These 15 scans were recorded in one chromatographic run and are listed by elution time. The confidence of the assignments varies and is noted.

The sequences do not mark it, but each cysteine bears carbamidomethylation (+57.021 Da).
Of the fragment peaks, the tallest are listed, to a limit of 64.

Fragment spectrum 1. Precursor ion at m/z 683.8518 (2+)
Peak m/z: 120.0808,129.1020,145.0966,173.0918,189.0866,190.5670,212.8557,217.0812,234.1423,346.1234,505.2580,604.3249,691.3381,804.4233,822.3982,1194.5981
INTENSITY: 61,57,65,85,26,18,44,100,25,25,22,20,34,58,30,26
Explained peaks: y2+ 234.1423, y6+ 691.3381, y7+ 804.4233, y10+ 1194.5981, b2+ 173.0918, y1-H2O+ 129.1020, a2+ 145.0966, F immonium 120.0808
Sequence: TAFDKLNQSQSK - probable, 90%
Theoretical neutral mass: 1365.6888 Da
Bond coverage: 4 of 11
Probably co-isolated: SEEAQAM(+15.99)VASEAK (2+, m/z 683.81): b2+ 217.0812, b3+ 346.1234, y5+ 505.2580, y6+ 604.3249, y8+ 822.3982

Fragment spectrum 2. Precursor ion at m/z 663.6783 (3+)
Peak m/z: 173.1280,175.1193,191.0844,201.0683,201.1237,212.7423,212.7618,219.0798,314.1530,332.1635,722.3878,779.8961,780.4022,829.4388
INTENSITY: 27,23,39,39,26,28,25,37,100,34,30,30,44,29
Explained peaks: y1+ 175.1193, y13++ 722.3878, y14++ 779.8961, y15++ 829.4388, b2+ 219.0798, b3+ 332.1635, b2-H2O+ 201.0683, b3-H2O+ 314.1530, a2+ 191.0844, internal SL-CO 173.1280, internal SL 201.1237, y14++ iso1 780.4022
Sequence: MSLVDASKNEGVRAEVQR - probable, 90%
Theoretical neutral mass: 1988.0109 Da
Bond coverage: 5 of 17

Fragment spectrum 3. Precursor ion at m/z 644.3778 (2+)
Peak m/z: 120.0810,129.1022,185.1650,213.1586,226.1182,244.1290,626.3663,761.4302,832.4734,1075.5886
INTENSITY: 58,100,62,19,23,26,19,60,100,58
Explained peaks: y7+ 761.4302, y8+ 832.4734, y10+ 1075.5886, b2+ 213.1586, a2+ 185.1650, internal DK 244.1290
Sequence: VIDKATMAAVIR - probable, 90%
Theoretical neutral mass: 1286.7380 Da
Bond coverage: 3 of 11

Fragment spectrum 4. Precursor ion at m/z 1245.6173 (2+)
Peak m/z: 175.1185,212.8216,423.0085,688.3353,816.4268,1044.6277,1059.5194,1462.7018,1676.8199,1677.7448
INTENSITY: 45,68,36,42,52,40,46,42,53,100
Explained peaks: y1+ 175.1185, y6+ 688.3353, y7+ 816.4268, y9+ 1059.5194, y15+ 1676.8199
Sequence: VVSGQTEISQTATEGWKAENAQR - uncertain, 60%

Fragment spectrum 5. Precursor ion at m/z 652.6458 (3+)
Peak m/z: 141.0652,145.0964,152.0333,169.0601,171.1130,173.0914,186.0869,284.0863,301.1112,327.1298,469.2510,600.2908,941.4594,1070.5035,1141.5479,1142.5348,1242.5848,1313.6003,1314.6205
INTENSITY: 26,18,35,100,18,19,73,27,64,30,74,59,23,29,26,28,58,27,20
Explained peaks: y4+ 469.2510, y5+ 600.2908, y9+ 941.4594, y10+ 1070.5035, y11+ 1141.5479, y12+ 1242.5848, b2+ 186.0869, b3+ 301.1112, b2-NH3+ 169.0601, b3-NH3+ 284.0863, internal AT-CO 145.0964, internal GI 171.1130, internal AT 173.0914
Sequence: GQDATGIATAEANGVMHNAK - probable, 90%
Theoretical neutral mass: 1954.9167 Da
Bond coverage: 8 of 19

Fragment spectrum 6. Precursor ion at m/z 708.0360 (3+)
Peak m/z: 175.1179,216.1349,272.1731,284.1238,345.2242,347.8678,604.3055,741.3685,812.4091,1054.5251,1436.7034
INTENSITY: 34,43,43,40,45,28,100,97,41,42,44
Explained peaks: y1+ 175.1179, y3+ 345.2242, y6+ 604.3055, y7+ 741.3685, y8+ 812.4091, y10+ 1054.5251, y14+ 1436.7034, b2+ 216.1349, internal PAD 284.1238
Sequence: SKGNVVTPADVLEAHGSDAVR - probable, 90%
Theoretical neutral mass: 2121.0814 Da
Bond coverage: 8 of 20

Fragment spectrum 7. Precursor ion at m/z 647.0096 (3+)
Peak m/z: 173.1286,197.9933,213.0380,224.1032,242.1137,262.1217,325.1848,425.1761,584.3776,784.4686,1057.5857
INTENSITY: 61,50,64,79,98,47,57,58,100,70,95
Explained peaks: y5+ 584.3776, y7+ 784.4686, y10+ 1057.5857, b3-H2O+ 242.1137, internal PLN 325.1848, internal SAEH 425.1761
Sequence: GTTVSAEHVSSVAEPLNLK - uncertain, 60%

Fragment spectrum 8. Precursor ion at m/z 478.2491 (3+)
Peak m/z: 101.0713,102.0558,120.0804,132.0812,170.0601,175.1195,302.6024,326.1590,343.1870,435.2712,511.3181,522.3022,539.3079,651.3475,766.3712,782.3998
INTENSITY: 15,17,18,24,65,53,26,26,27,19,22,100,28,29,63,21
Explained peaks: y1+ 175.1195, y3+ 435.2712, y4+ 522.3022, y5+ 651.3475, y6+ 766.3712, b2+ 343.1870, b4+ 539.3079, b6+ 782.3998, b2-NH3+ 326.1590, Q immonium 101.0713, E immonium 102.0558, F immonium 120.0804
Sequence: WRPVQDESFLR - secure, 99%
Theoretical neutral mass: 1431.7259 Da
Bond coverage: 7 of 10

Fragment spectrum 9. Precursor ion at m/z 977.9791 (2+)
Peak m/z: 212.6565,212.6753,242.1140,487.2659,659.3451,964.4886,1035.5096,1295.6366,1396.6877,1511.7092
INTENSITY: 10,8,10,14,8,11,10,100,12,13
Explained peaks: y5+ 487.2659, y7+ 659.3451, y10+ 964.4886, y11+ 1035.5096, y13+ 1295.6366, y14+ 1396.6877, y15+ 1511.7092, b3-H2O+ 242.1140
Sequence: ATSLADTPYAYAATAPAGSR - probable, 90%
Theoretical neutral mass: 1953.9432 Da
Bond coverage: 7 of 19

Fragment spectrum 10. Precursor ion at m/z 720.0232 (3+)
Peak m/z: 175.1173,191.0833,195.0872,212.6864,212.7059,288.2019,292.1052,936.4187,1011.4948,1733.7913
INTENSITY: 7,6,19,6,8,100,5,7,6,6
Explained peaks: y1+ 175.1173, y2+ 288.2019, b2+ 195.0872, b3-H2O+ 292.1052
Sequence: HGDSTQAYSRPEELLADLR - uncertain, 60%

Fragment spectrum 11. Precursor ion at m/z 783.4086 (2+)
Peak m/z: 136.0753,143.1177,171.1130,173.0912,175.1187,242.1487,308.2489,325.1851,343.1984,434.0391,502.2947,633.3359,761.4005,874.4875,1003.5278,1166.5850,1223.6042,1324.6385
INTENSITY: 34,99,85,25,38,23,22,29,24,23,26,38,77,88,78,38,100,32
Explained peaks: y1+ 175.1187, y4+ 502.2947, y5+ 633.3359, y6+ 761.4005, y7+ 874.4875, y8+ 1003.5278, y9+ 1166.5850, y10+ 1223.6042, y11+ 1324.6385, b2+ 171.1130, b3+ 242.1487, b4+ 343.1984, b4-H2O+ 325.1851, a2+ 143.1177, internal AT 173.0912, Y immonium 136.0753
Sequence: GIATGYEIQMDLVR - probable, 90%
Theoretical neutral mass: 1564.7919 Da
Bond coverage: 10 of 13

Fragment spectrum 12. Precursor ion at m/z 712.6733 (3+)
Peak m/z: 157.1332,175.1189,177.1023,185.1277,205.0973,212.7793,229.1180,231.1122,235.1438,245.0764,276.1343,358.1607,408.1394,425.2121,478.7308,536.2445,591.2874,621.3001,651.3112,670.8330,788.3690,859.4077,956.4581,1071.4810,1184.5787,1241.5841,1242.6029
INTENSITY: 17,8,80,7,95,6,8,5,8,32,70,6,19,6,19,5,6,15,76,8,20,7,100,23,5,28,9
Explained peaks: y1+ 175.1189, y3+ 425.2121, y5+ 651.3112, y6+ 788.3690, y7+ 859.4077, y8+ 956.4581, y8++ 478.7308, y9+ 1071.4810, y9++ 536.2445, y10+ 1184.5787, y11+ 1241.5841, y11++ 621.3001, y12++ 670.8330, b2+ 205.0973, b3+ 276.1343, a2+ 177.1023, internal AL-CO 157.1332, internal AL 185.1277, internal LD 229.1180, internal DE 245.0764, internal LDE 358.1607, internal DEY 408.1394
Sequence: GFALDEYVGIDPAHPESYR - secure, 99%
Theoretical neutral mass: 2134.9960 Da
Bond coverage: 12 of 18

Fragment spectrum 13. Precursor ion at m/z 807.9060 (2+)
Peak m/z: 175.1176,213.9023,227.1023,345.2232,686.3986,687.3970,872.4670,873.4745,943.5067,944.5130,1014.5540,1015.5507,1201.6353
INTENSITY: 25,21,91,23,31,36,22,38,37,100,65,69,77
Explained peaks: y1+ 175.1176, y3+ 345.2232, y7+ 686.3986, y8+ 872.4670, y9+ 943.5067, y10+ 1014.5540, y10+ iso1 1015.5507
Sequence: TSPEWAAWANGVAVR - probable, 90%
Theoretical neutral mass: 1613.7950 Da
Bond coverage: 6 of 14

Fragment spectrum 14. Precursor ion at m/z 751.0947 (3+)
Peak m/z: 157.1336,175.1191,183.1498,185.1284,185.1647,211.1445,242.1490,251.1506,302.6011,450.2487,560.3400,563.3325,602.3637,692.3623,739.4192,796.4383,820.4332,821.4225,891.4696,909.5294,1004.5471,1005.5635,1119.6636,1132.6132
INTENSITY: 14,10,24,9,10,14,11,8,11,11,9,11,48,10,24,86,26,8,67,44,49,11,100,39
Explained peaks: y1+ 175.1191, y6+ 602.3637, y7+ 739.4192, y8+ 796.4383, y9+ 909.5294, y11+ 1119.6636, y11++ 560.3400, y19++ 1005.5635, b2+ 185.1284, b3+ 242.1490, b5+ 450.2487, b6+ 563.3325, b7+ 692.3623, b8+ 820.4332, b9+ 891.4696, b10+ 1004.5471, b11+ 1132.6132, a2+ 157.1336, internal PL-CO 183.1498, internal PL 211.1445, internal HL 251.1506
Sequence: ALGAHLEQALQPLIGHGVTAVR - secure, 99%
Theoretical neutral mass: 2250.2597 Da
Bond coverage: 14 of 21

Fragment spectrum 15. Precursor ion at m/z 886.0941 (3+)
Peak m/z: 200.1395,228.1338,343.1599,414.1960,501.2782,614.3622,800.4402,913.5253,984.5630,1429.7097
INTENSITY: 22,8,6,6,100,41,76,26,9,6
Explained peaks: y5+ 501.2782, y6+ 614.3622, y7+ 800.4402, y8+ 913.5253, y9+ 984.5630, y13+ 1429.7097, b2+ 228.1338, b3+ 343.1599, b4+ 414.1960, a2+ 200.1395
Sequence: NIDAFYEAFGVSENDALWLPAASR - probable, 90%
Theoretical neutral mass: 2655.2605 Da
Bond coverage: 9 of 23

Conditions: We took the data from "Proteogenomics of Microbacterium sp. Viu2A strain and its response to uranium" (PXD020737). This one is from Microbacterium sp. Proteins separated briefly by SDS-PAGE, excised as polyacrylamide bands, trypsin-digested; peptides analysed by nanoLC-MS/MS on a Q Exactive HF with a 180-min gradient. Conditions of this sample: strain: Viu2A. The digestion used trypsin. For these measurements the instrument was Q Exactive HF.